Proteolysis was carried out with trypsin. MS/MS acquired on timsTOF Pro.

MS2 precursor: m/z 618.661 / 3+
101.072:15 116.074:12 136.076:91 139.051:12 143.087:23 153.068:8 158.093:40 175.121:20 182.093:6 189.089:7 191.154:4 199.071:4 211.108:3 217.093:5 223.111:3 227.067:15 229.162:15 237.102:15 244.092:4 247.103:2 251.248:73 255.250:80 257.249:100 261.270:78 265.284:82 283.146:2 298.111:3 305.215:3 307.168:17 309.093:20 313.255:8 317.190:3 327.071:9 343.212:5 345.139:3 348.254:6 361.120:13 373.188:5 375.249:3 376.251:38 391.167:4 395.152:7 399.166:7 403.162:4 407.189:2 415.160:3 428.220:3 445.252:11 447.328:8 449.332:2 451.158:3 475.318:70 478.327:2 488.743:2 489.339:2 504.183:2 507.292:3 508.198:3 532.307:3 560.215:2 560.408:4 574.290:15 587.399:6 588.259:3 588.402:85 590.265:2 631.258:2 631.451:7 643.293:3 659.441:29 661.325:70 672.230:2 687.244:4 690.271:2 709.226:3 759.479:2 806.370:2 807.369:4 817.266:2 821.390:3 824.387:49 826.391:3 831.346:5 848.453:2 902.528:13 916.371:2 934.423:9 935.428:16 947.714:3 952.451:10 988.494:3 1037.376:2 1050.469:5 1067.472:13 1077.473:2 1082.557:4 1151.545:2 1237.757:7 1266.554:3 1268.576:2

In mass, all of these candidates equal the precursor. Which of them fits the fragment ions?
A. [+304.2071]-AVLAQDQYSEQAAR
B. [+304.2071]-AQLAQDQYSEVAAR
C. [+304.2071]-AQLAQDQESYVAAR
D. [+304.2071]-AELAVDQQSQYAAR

Answer: A ([+304.2071]-AVLAQDQYSEQAAR).

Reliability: 99%
Assigned peaks: 175.121 = y1 +R | 317.190 = y3 +AA | 445.252 = y4 +Q | 574.290 = y5 +E | 661.325 = y6 +S | 824.387 = y7 +Y | 952.451 = y8 +Q | 1067.472 = y9 +D | 1266.554 = y11 +AQ | 376.251 = b1 +[+304.2071]-A | 475.318 = b2 +V | 588.402 = b3 +L | 659.441 = b4 +A | 902.528 = b6 +QD | 158.093 = y1-NH3 | 428.220 = y4-NH3 | 806.370 = y7-H2O | 807.369 = y7-NH3 | 934.423 = y8-H2O | 935.428 = y8-NH3 | 348.254 = a1 | 447.328 = a2 | 560.408 = a3 | 244.092 = internal QD | 345.139 = internal SEQ | 101.072 = Imm-Q | 136.076 = Imm-Y | 305.215 = whole tag